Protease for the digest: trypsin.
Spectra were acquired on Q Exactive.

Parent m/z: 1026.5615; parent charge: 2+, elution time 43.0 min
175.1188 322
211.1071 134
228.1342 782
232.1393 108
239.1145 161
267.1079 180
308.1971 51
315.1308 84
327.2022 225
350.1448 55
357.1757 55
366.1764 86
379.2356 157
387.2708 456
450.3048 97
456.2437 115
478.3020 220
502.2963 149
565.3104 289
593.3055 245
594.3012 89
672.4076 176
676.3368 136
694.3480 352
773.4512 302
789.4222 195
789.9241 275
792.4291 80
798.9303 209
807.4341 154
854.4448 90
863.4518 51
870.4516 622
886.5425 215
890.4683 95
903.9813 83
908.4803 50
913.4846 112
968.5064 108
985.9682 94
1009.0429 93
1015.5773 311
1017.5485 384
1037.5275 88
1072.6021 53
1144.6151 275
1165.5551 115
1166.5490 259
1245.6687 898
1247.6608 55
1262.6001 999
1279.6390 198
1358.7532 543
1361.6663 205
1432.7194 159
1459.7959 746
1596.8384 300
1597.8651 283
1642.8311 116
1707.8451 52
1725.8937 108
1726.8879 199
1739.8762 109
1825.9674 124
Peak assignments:
  175.12 y1
  387.27 y3
  502.30 y4
  672.41 y6
  773.45 y7
  886.54 y8
  1015.58 y9
  1144.62 y10
  1245.67 y11
  1358.75 y12
  1459.80 y13
  1596.84 y14
  798.93 y14^2+
  1725.89 y15
  863.45 y15^2+
  228.13 b2
  327.20 b3
  456.24 b4
  593.31 b5
  694.35 b6
  807.43 b7
  908.48 b8
  1037.53 b9
  1279.64 b11
  789.92 y14-H2O^2+
  854.44 y15-H2O^2+
  903.98 y16-H2O^2+
  968.51 y17-NH3^2+
  211.11 b2-NH3
  676.34 b6-H2O
  789.42 b7-H2O
  890.47 b8-H2O
  565.31 a5
  1017.55 precursor-H2O^2+
  239.11 internal HT
  267.11 internal EH
  357.18 internal QVE
  366.18 internal VEH
  1726.89 y15 13C
ID: VQVEHTITEEITGIDIVR
Posterior probability: 90%
Modifications: none; Elemental formula: C89H150N24O31